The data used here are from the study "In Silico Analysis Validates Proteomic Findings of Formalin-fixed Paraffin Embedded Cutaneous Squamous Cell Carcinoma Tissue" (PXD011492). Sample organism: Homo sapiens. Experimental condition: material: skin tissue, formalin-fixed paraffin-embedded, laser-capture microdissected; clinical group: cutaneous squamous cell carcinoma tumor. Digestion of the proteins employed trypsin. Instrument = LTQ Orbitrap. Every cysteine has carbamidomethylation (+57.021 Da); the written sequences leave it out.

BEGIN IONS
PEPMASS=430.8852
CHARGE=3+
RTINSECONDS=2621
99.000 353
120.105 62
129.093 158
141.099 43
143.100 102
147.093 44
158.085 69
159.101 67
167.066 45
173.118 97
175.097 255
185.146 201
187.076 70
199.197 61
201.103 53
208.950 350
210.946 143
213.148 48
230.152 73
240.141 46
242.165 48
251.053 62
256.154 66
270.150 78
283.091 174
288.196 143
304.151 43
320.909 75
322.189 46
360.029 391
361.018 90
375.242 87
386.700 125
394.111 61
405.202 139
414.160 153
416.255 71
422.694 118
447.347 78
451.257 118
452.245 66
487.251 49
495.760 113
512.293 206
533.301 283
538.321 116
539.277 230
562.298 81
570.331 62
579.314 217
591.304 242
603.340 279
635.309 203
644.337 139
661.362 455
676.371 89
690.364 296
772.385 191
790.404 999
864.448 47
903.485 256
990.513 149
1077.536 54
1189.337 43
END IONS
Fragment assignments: none
Sequences that fit: unassigned
Neutral mass: 1289.634 Da